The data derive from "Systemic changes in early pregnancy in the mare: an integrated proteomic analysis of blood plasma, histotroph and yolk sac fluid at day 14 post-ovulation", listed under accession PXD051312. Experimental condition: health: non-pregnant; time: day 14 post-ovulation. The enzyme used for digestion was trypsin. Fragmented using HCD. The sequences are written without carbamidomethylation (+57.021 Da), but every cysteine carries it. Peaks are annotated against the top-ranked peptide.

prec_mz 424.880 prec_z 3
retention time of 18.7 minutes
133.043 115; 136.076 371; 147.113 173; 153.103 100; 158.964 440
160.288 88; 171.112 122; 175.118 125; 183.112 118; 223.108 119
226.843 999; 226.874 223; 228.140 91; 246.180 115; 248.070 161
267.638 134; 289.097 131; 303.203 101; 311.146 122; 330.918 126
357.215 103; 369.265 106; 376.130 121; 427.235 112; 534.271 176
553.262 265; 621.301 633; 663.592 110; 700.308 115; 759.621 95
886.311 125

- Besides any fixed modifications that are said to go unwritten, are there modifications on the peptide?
  No, there is none to report.

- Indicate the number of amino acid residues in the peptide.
  It has 11 residues.

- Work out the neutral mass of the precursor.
  A neutral mass of 1271.618 Da follows from (m/z − 1.00728) × 3.

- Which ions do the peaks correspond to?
  y(1) = 147.113, y(2) = 246.180, y(4) = 534.271, y(4)(2+) = 267.638, y(5) = 621.301, b(5) = 553.262, y(3)-17 = 357.215, int(SCQ) = 376.130, imm. C(cam) = 133.043, imm. Y = 136.076

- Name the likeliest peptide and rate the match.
  KSYSSVSCQVK
Reliability: almost certain

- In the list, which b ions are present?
  b5.

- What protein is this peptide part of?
  Immmunoglobulin lambda light chain variable region (IGL, A0A0A1E6N5), residues 211 to 221; the same sequence is also encoded elsewhere (other genes: 2).

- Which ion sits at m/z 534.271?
  m/z 534.271 corresponds to y(4), i.e. the last 4 residues (CQVK), charge 1+.